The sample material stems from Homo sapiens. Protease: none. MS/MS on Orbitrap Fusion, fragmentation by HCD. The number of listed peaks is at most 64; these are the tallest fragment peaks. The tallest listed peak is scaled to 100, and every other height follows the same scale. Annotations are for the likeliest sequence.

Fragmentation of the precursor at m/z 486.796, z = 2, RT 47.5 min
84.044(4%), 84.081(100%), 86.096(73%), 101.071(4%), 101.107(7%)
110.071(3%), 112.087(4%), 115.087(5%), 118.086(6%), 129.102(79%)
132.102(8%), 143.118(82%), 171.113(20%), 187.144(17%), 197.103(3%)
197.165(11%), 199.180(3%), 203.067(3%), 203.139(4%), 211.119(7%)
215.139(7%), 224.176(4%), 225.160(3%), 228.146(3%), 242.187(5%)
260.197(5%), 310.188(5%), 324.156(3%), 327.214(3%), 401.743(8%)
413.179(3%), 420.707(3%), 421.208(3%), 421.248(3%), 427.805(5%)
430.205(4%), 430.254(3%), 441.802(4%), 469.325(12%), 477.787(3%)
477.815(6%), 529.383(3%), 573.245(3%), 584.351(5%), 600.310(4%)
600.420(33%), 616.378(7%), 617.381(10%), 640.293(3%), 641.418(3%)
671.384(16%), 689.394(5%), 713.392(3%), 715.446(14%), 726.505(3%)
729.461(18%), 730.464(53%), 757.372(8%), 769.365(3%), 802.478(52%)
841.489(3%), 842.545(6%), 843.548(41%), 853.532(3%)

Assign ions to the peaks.
y1: 132.102
y2: 260.197
y4: 529.383
y5: 600.420
y6: 715.446
y7: 802.478
y7++: 401.743
b2: 171.113
b6: 600.310
b7: 713.392
b8: 841.489
b8++: 421.248
y2-H2O: 242.187
a2: 143.118
precursor-H2O++: 477.787
int SDAR: 430.205
int ARLK: 469.325
Imm-K-NH3: 84.081
Imm-L/I: 86.096
Imm-K: 101.107
Imm-R-NH3: 112.087

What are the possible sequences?
  GLSDARLKL (confident)